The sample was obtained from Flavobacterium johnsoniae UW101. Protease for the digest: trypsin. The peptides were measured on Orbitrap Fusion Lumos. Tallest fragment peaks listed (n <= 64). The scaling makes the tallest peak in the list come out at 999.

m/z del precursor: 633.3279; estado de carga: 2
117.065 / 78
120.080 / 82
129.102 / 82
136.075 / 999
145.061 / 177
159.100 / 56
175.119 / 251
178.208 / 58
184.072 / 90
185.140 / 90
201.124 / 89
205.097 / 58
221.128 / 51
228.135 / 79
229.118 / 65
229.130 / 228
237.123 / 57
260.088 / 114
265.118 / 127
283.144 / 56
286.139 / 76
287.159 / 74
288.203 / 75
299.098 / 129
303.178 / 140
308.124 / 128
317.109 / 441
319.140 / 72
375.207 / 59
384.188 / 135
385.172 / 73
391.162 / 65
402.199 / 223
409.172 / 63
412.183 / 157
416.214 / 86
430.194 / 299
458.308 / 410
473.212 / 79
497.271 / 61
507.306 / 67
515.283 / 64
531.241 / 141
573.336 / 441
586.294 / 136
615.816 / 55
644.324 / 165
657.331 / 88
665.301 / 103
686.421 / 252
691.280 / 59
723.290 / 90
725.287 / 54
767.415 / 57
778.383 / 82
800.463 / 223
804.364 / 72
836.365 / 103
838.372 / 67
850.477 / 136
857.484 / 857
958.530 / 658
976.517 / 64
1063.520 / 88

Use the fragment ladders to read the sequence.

Neutral precursor mass: 1264.641 Da, from m/z 633.3279 at charge 2+.

We read the y series from the C-terminus, starting from water plus a proton (19.018):
y1 175.119: +156.101 = R
y2 288.203: +113.084 = L/I
y4 458.308: +170.105 = a mass that would fit A + V, or G + L/I
y5 573.336: +115.028 = D
y6 686.421: +113.085 = L/I
y7 800.463: +114.042 = N
y8 857.484: +57.021 = G
y9 958.530: +101.046 = T
End of the y ladder to MH+: 307.12 = a mass that would fit C(+57.02) + F

Stepping through the b ions from the N-terminus, beginning from a proton (1.007):
b2 145.061: +144.054 = a mass that would fit G + S
b3 308.124: +163.063 = Y
b4 409.172: +101.048 = T

Putting the steps together: (144.054 Da)YTGNLD(170.105 Da)LR. This is not a full sequence. Leu and Ile weigh the same, so both are written L.

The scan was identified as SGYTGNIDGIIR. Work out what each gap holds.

144.054 = SG (calculated 144.053)
170.105 = GI (calculated 170.106)
The peptide's calculated mass is 1264.641 Da.

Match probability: 0.99
Peak identities: 117.065 -> a2, 136.075 -> immonium Y, 145.061 -> b2, 175.119 -> y1, 201.124 -> internal ID-CO, 228.135 -> internal NI, 229.118 -> internal ID, 237.123 -> internal YT-CO, 265.118 -> internal YT, 286.139 -> internal IDG, 288.203 -> y2, 308.124 -> b3, 391.162 -> b4-H2O, 409.172 -> b4, 458.308 -> y4, 573.336 -> y5, 686.421 -> y6, 800.463 -> y7, 857.484 -> y8, 958.530 -> y9